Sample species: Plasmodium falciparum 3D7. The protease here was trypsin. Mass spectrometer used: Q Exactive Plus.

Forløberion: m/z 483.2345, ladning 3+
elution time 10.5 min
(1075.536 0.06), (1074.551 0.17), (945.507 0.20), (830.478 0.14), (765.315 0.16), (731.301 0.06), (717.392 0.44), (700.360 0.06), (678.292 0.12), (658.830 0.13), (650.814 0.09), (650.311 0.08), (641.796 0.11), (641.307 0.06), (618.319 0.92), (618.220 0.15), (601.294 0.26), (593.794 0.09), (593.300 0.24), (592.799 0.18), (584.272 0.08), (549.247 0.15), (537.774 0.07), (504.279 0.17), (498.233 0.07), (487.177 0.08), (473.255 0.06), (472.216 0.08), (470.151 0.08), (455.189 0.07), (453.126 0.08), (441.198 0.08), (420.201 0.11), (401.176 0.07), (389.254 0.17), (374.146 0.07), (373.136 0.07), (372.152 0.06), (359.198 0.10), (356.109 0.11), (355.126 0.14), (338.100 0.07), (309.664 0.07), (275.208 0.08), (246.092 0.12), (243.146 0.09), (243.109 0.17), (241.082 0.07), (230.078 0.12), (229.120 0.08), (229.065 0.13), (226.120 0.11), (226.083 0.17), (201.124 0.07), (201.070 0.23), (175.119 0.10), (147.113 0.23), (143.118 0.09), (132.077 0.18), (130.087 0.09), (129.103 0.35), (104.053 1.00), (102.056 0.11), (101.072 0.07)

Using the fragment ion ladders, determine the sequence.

Precursor neutral mass is 1446.682 Da (m/z 483.2345, charge state 3+).

y ladder, read from the C-terminal end, beginning with water plus a proton (19.018):
y1 147.113: +128.095 = K
y2 275.208: +128.095 = K
y3 389.254: +114.046 = N
y4 504.279: +115.025 = D
y5 618.319: +114.040 = N
y6 717.392: +99.073 = V
y7 830.478: +113.086 = L/I
y8 945.507: +115.029 = D
y9 1074.551: +129.044 = E
From the last y ion up to MH+: 373.14 = a gap (residues unknown)

For the b series, read from the N-terminus and start from a proton (1.007):
b2 246.092: +245.085 = a gap that could be M + N
b3 374.146: +128.054 = Q
b5 618.220: +244.074 = a gap that could be D + E, or M(+15.99) + P
b6 731.301: +113.081 = L/I

These singly charged ions give only part of the sequence: <gap 245.085>QEDLVNDNKK. I and L are not distinguished.

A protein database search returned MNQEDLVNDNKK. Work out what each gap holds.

Gap 245.085 -> MN (245.083)
Peptide mass: 1446.677 Da (calculated).

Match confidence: very high, 99%
Ion assignments:
147.113,y1 +K
275.208,y2 +K
389.254,y3 +N
504.279,y4 +D
618.319,y5 +N
309.664,y5++
717.392,y6 +V
359.198,y6++
830.478,y7 +L
945.507,y8 +D
473.255,y8++
1074.551,y9 +E
537.774,y9++
658.830,y11++ +NQ
246.092,b2 +MN
374.146,b3 +Q
618.220,b5 +ED
731.301,b6 +L
129.103,y1-H2O
130.087,y1-NH3
601.294,y5-NH3
700.360,y6-NH3
592.799,y10-H2O++
593.300,y10-NH3++
650.311,y11-NH3++
229.065,b2-NH3
201.124,internal DL-CO
229.120,internal DL
230.078,internal ND
243.109,internal NQ
243.146,internal NK
355.126,internal QED-H2O
372.152,internal NQE
373.136,internal QED
472.216,internal NDNK
487.177,internal NQED
101.072,imm(Q)
102.056,imm(E)
104.053,imm(M)
650.814,y11-NH3++ M+1